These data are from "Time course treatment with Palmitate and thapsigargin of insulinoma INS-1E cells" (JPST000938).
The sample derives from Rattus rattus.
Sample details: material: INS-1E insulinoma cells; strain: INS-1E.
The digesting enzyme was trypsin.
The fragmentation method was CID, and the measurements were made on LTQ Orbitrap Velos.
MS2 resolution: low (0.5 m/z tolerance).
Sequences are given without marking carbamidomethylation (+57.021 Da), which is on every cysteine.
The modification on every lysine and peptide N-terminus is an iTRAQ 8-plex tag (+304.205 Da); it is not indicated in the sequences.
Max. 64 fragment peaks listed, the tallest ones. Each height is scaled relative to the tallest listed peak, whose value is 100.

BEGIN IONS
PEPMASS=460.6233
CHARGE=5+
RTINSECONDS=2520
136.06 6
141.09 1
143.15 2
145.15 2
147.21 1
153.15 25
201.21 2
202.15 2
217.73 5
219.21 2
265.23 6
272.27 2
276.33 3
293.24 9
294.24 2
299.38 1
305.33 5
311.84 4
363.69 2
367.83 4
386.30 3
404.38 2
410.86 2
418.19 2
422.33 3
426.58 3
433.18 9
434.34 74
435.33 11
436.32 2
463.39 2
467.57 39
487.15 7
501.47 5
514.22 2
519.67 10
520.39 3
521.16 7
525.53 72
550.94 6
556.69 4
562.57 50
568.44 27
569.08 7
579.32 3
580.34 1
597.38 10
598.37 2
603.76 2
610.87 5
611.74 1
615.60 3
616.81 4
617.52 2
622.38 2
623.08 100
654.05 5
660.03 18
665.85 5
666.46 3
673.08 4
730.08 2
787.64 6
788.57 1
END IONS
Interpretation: EYEDNDEVHIEVHNPR
Probability: 99%
Other possibilities: none
Modifications: only the fixed ones; Backbone bonds with an ion: 10 of 15; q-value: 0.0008
Explained peaks:
  136.06 imm(Y)
  386.30 y3+
  433.18 y7++
  434.34 b1+
  435.33 b1+ isotope
  501.47 y8++
  519.67 y13-H2O+++ or y13-NH3+++
  525.53 y13+++
  550.94 y9++
  568.44 y14+++
  579.32 b2-H2O+
  597.38 b2+
  598.37 b2+ isotope
  615.60 y10++
  623.08 y15+++
  673.08 y11++
  730.08 y12++
  787.64 y13++